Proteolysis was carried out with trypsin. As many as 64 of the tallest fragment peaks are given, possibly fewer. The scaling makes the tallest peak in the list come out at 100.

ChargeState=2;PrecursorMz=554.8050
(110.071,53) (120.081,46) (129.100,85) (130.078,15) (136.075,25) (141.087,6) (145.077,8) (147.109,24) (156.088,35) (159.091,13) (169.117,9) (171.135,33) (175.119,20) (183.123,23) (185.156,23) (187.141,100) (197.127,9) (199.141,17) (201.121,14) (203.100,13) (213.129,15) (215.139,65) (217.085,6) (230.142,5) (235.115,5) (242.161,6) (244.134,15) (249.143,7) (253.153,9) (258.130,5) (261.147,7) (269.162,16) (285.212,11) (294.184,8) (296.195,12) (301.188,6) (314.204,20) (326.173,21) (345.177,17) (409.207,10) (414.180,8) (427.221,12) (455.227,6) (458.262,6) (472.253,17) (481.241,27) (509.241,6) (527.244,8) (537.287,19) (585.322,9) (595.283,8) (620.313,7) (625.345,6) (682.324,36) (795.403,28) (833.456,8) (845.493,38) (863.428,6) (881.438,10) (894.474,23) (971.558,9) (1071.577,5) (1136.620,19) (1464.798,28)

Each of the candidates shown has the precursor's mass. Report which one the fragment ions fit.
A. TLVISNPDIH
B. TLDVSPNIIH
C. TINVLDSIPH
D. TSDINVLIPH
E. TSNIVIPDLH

A, TLVISNPDIH. Ion matches (b and y): 8 for A, 3 for B, 2 for C, 0 for D and 2 for E.

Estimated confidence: 99%
Peak identities:
269.162 → y2
481.241 → y4
595.283 → y5
682.324 → y6
795.403 → y7
894.474 → y8
215.139 → b2
314.204 → b3
197.127 → b2-H2O
296.195 → b3-H2O
187.141 → a2
326.173 → int PDI
110.071 → Imm-H